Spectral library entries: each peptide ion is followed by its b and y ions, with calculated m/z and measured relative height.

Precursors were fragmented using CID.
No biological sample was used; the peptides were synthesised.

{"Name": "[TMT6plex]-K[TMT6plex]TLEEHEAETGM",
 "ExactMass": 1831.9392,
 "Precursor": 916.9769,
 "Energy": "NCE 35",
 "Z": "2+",
 "ms2": [[516.701, 20, "y9++"], [587.428, 50, "b1"], [598.856, 280, "b6++"], [663.377, 509, "b7++"], [688.476, 30, "b2"], [698.895, 589, "b8++"], [763.417, 999, "b9++"], [774.309, 90, "y7"], [801.560, 50, "b3"], [813.941, 270, "b10++"], [842.451, 200, "b11++"], [930.602, 140, "b4"], [1032.394, 20, "y9"], [1059.645, 190, "b5"], [1145.478, 10, "y10"], [1196.704, 80, "b6"], [1246.526, 30, "y11"], [1325.747, 30, "b7"]]}

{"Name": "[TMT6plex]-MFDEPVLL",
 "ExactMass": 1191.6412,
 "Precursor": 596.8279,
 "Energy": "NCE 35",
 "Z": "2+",
 "ms2": [[245.186, 250, "y2"], [441.307, 156, "y4"], [752.349, 219, "b4"], [948.470, 999, "b6"], [1061.554, 94, "b7"]]}

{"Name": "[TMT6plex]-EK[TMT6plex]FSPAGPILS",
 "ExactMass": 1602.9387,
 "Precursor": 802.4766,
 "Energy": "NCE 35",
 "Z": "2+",
 "ms2": [[359.213, 30, "b1"], [429.271, 40, "y4"], [486.292, 60, "y5"], [524.316, 20, "b5++"], [557.329, 20, "y6"], [559.834, 210, "b6++"], [588.345, 370, "b7++"], [636.871, 250, "b8++"], [654.382, 140, "y7"], [693.413, 999, "b9++"], [716.471, 60, "b2"], [741.414, 30, "y8"], [863.539, 100, "b3"], [950.571, 280, "b4"], [1118.661, 200, "b6"], [1175.682, 210, "b7"], [1245.740, 30, "y10"]]}

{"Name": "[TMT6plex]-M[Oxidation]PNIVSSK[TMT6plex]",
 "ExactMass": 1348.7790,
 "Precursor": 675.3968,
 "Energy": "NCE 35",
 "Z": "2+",
 "ms2": [[376.276, 120, "y1"], [377.206, 539, "b1"], [463.308, 60, "y2"], [474.258, 10, "b2"], [550.340, 250, "y3"], [588.301, 30, "b3"], [649.408, 190, "y4"], [701.385, 80, "b4"], [762.492, 40, "y5"], [800.454, 90, "b5"], [876.535, 20, "y6"], [887.486, 30, "b6"], [973.588, 999, "y7"], [974.518, 410, "b7"]]}

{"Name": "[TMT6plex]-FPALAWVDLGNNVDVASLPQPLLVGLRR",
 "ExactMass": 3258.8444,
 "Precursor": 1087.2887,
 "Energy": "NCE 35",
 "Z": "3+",
 "ms2": [[377.239, 80, "b1"], [474.291, 10, "b2"], [545.328, 30, "b3"], [574.867, 40, "y10++"], [600.394, 20, "y5"], [631.409, 30, "y11++"], [658.413, 50, "b4"], [710.443, 40, "y13++"], [713.478, 30, "y6"], [729.450, 70, "b5"], [759.978, 290, "y14++"], [817.491, 40, "y15++"], [826.562, 20, "y7"], [867.025, 30, "y16++"], [915.529, 80, "b6"], [923.615, 60, "y8"], [981.068, 60, "y18++"], [1014.597, 80, "b7"], [1051.673, 360, "y9"], [1066.121, 999, "y20++"], [1123.634, 50, "y21++"], [1129.624, 220, "b8"], [1148.726, 60, "y10"], [1173.169, 60, "y22++"], [1242.708, 40, "b9"], [1261.810, 20, "y11"], [1266.208, 70, "y23++"], [1299.730, 20, "b10"], [1301.727, 80, "y24++"], [1348.842, 10, "y12"], [1358.269, 50, "y25++"], [1393.787, 60, "y26++"], [1413.773, 20, "b11"], [1419.879, 20, "y13"], [1442.314, 819, "y27++"], [1518.948, 60, "y14"], [1527.816, 20, "b12"], [1543.374, 180, "b27++"], [1626.884, 30, "b13"], [1733.043, 10, "y16"], [1741.911, 130, "b14"], [1840.979, 10, "b15"]]}

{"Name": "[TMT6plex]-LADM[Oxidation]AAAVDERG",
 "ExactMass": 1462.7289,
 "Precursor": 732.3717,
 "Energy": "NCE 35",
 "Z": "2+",
 "ms2": [[359.180, 111, "y7++"], [361.183, 999, "y3"], [529.318, 666, "b3"], [694.856, 444, "b11++"], [935.425, 333, "y9"], [988.534, 111, "b8"], [1103.560, 888, "b9"]]}

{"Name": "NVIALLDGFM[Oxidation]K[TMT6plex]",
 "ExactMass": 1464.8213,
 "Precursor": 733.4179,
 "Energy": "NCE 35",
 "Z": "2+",
 "ms2": [[214.119, 10, "b2"], [327.203, 140, "b3"], [376.276, 300, "y1"], [398.240, 230, "b4"], [478.260, 10, "y6++"], [511.324, 320, "b5"], [523.311, 410, "y2"], [534.802, 40, "y7++"], [570.320, 80, "y8++"], [624.408, 340, "b6"], [626.862, 300, "y9++"], [670.380, 230, "y3"], [676.396, 20, "y10++"], [727.401, 100, "y4"], [739.435, 20, "b7"], [796.456, 70, "b8"], [842.428, 999, "y5"], [943.525, 230, "b9"], [955.512, 500, "y6"], [1068.596, 200, "y7"], [1090.560, 200, "b10"], [1139.633, 220, "y8"], [1252.717, 40, "y9"]]}

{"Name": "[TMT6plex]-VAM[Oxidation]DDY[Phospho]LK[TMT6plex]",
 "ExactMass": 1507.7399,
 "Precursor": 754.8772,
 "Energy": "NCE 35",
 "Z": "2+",
 "ms2": [[329.239, 330, "b1"], [376.276, 340, "y1"], [400.276, 240, "b2"], [489.360, 150, "y2"], [547.311, 80, "b3"], [555.243, 40, "y6++"], [590.762, 200, "y7++"], [662.338, 390, "b4"], [732.389, 999, "y3"], [777.365, 460, "b5"], [847.416, 589, "y4"], [962.443, 240, "y5"], [1020.395, 60, "b6"], [1109.479, 120, "y6"], [1133.479, 260, "b7"], [1180.516, 180, "y7"]]}

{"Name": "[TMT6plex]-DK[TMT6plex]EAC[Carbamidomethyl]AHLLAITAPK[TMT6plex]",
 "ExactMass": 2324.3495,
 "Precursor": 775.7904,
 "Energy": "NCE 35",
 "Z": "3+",
 "ms2": [[345.197, 40, "b1"], [376.276, 130, "y1"], [416.252, 20, "b3++"], [473.328, 999, "y2"], [531.786, 30, "b5++"], [544.366, 320, "y3"], [567.305, 40, "b6++"], [596.884, 20, "y9++"], [635.834, 400, "b7++"], [645.413, 569, "y4"], [692.376, 470, "b8++"], [702.455, 10, "b2"], [712.418, 30, "y11++"], [747.937, 90, "y12++"], [748.918, 899, "b9++"], [758.497, 270, "y5"], [784.437, 729, "b10++"], [812.458, 10, "y13++"], [829.534, 280, "y6"], [831.498, 50, "b3"], [840.979, 989, "b11++"], [891.503, 190, "b12++"], [902.535, 10, "b4"], [927.021, 639, "b13++"], [942.619, 190, "y7"], [975.548, 20, "b14++"], [991.087, 30, "y14++"], [1055.703, 50, "y8"], [1062.565, 20, "b5"], [1133.603, 40, "b6"]]}

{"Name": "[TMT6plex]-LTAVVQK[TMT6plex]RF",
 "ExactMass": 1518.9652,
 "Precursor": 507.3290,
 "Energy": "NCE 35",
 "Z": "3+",
 "ms2": [[166.086, 47, "y1"], [322.187, 47, "y2"], [340.226, 82, "y3++"], [343.254, 223, "b1"], [404.256, 47, "y4++"], [444.302, 165, "b2"], [453.790, 82, "y5++"], [515.339, 529, "b3"], [538.843, 188, "y7++"], [589.366, 611, "y8++"], [599.900, 446, "b7++"], [614.407, 999, "b4"], [677.950, 24, "b8++"], [679.445, 35, "y3"], [713.476, 212, "b5"], [807.504, 47, "y4"], [841.534, 47, "b6"], [906.572, 47, "y5"], [1005.641, 24, "y6"]]}